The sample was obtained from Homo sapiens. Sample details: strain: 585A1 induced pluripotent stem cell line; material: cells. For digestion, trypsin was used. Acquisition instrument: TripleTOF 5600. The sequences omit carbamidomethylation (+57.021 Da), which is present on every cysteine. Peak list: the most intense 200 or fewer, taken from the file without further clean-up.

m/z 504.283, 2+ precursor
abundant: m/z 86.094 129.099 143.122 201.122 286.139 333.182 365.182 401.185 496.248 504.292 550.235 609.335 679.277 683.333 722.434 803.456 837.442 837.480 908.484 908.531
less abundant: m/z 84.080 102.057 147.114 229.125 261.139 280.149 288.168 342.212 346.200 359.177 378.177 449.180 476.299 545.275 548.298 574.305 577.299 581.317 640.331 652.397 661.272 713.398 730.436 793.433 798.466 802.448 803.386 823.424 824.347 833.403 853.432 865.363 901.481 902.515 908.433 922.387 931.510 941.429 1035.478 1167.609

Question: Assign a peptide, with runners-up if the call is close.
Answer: VADLLYWK
Certainty: near certain, 99%

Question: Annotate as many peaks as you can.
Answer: 147.114 = y(1), 496.248 = y(3), 609.335 = y(4), 722.434 = y(5), 837.442 = y(6), 908.484 = y(7), 286.139 = b(3), 84.080 = immonium K-17, 86.094 = immonium L/I

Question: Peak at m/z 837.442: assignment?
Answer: Identity of m/z 837.442: y(6) - the last 6 residues (DLLYWK), charge 1+.